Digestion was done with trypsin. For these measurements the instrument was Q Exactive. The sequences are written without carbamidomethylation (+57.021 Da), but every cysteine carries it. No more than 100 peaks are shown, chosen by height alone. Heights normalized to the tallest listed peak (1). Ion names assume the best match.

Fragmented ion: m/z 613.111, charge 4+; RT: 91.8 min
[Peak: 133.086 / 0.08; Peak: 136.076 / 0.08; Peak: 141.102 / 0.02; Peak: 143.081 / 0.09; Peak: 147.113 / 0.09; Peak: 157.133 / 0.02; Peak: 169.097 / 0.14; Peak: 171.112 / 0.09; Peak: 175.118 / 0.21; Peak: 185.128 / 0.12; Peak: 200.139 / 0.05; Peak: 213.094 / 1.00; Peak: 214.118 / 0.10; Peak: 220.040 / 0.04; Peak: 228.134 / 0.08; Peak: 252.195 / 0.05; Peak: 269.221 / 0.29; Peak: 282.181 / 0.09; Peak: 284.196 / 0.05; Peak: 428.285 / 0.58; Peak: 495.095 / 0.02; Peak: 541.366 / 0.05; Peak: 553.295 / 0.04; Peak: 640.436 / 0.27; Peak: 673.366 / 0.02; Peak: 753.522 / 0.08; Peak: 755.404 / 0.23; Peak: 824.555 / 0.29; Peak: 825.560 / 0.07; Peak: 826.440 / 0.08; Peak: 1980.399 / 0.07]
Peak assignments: [(147.113, "y1"), (428.285, "y4"), (541.366, "y5"), (640.436, "y6"), (753.522, "y7"), (824.555, "y8"), (143.081, "b2"), (214.118, "b3"), (141.102, "internal-PA-CO"), (157.133, "internal-AL-CO"), (169.097, "internal-PA"), (171.112, "internal-AV"), (185.128, "internal-AL"), (200.139, "internal-LN-CO"), (228.134, "internal-LN"), (282.181, "internal-LPA"), (284.196, "internal-VAL"), (825.560, "y8 iso1")]
First choice: AAALNM(+15.99)IPTKTGAAQAVALVLPALK (probable)
PTMs: oxidation on M6
Calculated monoisotopic mass: 2448.4138 Da
Cleavages seen: 8 of 24
Measured neutral mass: 2448.415 Da
Residues the ladder does not order: L4-V17, P22-L24